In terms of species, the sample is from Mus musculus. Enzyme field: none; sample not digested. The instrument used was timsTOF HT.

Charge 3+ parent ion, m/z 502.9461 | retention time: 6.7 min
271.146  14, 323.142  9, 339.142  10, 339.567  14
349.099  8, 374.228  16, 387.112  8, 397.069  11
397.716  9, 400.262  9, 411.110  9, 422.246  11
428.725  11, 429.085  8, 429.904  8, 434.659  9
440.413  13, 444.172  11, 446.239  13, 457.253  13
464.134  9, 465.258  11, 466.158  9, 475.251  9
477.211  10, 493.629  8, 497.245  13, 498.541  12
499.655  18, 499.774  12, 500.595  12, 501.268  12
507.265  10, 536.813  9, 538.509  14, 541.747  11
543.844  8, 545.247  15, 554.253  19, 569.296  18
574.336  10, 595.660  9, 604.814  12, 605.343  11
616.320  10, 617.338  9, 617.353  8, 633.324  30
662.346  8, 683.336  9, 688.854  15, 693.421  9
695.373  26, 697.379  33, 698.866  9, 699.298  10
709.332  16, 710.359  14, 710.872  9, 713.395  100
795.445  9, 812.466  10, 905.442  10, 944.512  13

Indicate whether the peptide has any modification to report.
The answer is no.

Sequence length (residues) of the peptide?
14 residues in total.

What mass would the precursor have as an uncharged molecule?
From (m/z − 1.00728) × 3 we get 1505.816 Da.

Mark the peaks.
397.716 [b8²⁺] | 400.262 [y3] | 446.239 [b9²⁺] | 569.296 [y10²⁺] | 604.814 [y11²⁺] | 633.324 [y12²⁺] | 688.854 [y13-NH3²⁺] | 695.373 [b7] | 697.379 [y13²⁺] | 713.395 [y6] | 795.445 [y7-NH3] | 812.466 [y7]

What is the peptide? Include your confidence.
1. IKGAGHMVPTDKPR (confidence 99%)

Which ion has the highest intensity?
m/z 713.395 is identified as y6, representing the last 6 residues (PTDKPR), charge 1+.

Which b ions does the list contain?
b7, b8 and b9.

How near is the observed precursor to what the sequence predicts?
Error +1.9 ppm vs. calculated m/z 502.9452.

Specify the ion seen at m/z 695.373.
The identity of the m/z 695.373 peak is b7: the first 7 residues (IKGAGHM), charge 1+.